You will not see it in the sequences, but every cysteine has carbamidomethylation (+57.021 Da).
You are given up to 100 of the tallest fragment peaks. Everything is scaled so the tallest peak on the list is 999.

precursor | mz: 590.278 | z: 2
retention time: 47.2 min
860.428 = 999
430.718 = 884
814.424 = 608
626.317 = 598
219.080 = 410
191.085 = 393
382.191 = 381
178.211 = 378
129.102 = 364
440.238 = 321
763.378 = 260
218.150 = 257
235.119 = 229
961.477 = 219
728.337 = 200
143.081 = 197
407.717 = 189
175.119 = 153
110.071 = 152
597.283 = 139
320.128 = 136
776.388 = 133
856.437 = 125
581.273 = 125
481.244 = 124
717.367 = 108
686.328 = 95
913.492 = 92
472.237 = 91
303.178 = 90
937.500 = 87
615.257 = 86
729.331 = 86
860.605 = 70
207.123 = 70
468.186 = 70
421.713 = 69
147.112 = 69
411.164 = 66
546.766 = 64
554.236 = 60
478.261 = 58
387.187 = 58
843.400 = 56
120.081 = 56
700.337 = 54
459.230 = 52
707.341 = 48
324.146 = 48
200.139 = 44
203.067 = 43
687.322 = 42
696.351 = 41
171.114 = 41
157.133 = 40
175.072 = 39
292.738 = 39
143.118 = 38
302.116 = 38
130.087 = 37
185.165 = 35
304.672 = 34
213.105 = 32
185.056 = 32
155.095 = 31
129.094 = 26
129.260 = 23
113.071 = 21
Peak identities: y1 +R at 175.119; y2 +Q at 303.178; y3 +H at 440.238; y4 +W at 626.317; y5 +H at 763.378; y5²⁺ at 382.191; y6 +P at 860.428; y6²⁺ at 430.718; y7 +T at 961.477; y7²⁺ at 481.244; y8²⁺ +M at 546.766; b2 +SM at 219.080; b3 +T at 320.128; b5 +PH at 554.236; y6-NH3 at 843.400; y7-H2O²⁺ at 472.237; b3-H2O at 302.116; a2 at 191.085; precursor-H2O²⁺ at 581.273; int. PH-CO at 207.123; int. PH at 235.119; int. HW at 324.146; imm. H at 110.071
Possible sequences:
1) SMTPHWHQR, very strong
PTMs: none; Molecular formula: C51H74N18O13S; Share of listed intensity explained: 57%; Backbone bonds with an ion: 8 of 8; Measured neutral mass: 1178.541 Da; Termini: one end was not made by the enzyme; Residues the ladder does not order: none

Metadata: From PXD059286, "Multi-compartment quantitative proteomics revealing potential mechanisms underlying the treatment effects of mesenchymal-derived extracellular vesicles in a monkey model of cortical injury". Organism of origin: Macaca mulatta. Aged female rhesus monkeys received a cortical injury to the hand area of primary motor cortex and were given intravenous vehicle (PBS) or mesenchymal stromal cell-derived extracellular vesicles; brain tissue, CSF and plasma proteomes were profiled over time. These runs are depleted plasma collected 14 days after injury, before the second infusion, from six monkeys. Experimental condition: material: depleted plasma; health: cortical injury of primary motor cortex; time: 14 days after injury (before second infusion). The digesting enzyme was trypsin. The spectra come from Orbitrap Fusion Lumos, and fragmentation was by HCD.